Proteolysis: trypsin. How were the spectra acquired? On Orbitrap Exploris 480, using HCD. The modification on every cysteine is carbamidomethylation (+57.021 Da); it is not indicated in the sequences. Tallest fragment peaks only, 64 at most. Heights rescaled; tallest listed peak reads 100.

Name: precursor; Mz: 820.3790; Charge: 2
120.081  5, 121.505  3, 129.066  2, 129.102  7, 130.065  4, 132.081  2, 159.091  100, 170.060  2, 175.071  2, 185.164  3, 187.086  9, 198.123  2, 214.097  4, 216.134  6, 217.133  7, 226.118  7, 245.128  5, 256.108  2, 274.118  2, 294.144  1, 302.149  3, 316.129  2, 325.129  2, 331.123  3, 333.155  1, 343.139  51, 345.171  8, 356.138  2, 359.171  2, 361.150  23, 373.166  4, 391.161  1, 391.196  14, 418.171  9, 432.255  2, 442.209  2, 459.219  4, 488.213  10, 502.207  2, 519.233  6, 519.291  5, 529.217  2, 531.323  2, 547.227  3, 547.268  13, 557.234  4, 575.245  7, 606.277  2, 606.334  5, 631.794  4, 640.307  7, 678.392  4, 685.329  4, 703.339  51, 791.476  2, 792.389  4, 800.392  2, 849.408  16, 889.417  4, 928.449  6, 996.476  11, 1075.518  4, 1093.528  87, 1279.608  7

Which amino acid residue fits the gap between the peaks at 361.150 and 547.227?
Between the peaks lies a gap of 186.077, matching tryptophan (W), for which the residue mass is 186.079.

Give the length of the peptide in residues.
Residue count: 14.

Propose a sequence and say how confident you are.
1) SSWWPFGGESKPQF (prob. 0.99)

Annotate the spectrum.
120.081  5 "immonium F", 121.505  3 "none", 129.066  2 "none", 129.102  7 "none", 130.065  4 "none", 132.081  2 "none", 159.091  100 "immonium W", 170.060  2 "none", 175.071  2 "b2", 185.164  3 "none", 187.086  9 "none", 198.123  2 "internal-PQ-CO", 214.097  4 "none", 216.134  6 "internal-SK", 217.133  7 "internal-PF-CO", 226.118  7 "internal-PQ", 245.128  5 "internal-PF", 256.108  2 "internal-SW-H2O", 274.118  2 "internal-SW", 294.144  1 "y2", 302.149  3 "internal-PFG", 316.129  2 "none", 325.129  2 "none", 331.123  3 "internal-GGES", 333.155  1 "a3", 343.139  51 "b3-H2O", 345.171  8 "internal-WW-CO", 356.138  2 "none", 359.171  2 "internal-PFGG", 361.150  23 "b3", 373.166  4 "internal-WW", 391.161  1 "internal-FGGE", 391.196  14 "y3", 418.171  9 "none", 432.255  2 "none", 442.209  2 "none", 459.219  4 "none", 488.213  10 "internal-PFGGE", 502.207  2 "none", 519.233  6 "a4", 519.291  5 "y4", 529.217  2 "b4-H2O", 531.323  2 "none", 547.227  3 "b4", 547.268  13 "y10 2+", 557.234  4 "none", 575.245  7 "internal-PFGGES", 606.277  2 "none", 606.334  5 "none", 631.794  4 "y11-NH3 2+", 640.307  7 "y11 2+", 678.392  4 "none", 685.329  4 "none", 703.339  51 "none", 791.476  2 "none", 792.389  4 "y7", 800.392  2 "none", 849.408  16 "y8", 889.417  4 "none", 928.449  6 "none", 996.476  11 "y9", 1075.518  4 "y10-H2O", 1093.528  87 "y10", 1279.608  7 "y11"

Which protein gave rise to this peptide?
Sucrose-binding protein (SBP, Q04672, Glycine max), residues 299 to 312; the same sequence is also encoded elsewhere (other genes: 1).

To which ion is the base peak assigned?
m/z 159.091: immonium W, the immonium ion of tryptophan.

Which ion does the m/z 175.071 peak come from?
m/z 175.071 corresponds to b2, i.e. the first 2 residues (SS), charge 1+.

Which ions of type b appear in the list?
b2, b3 and b4.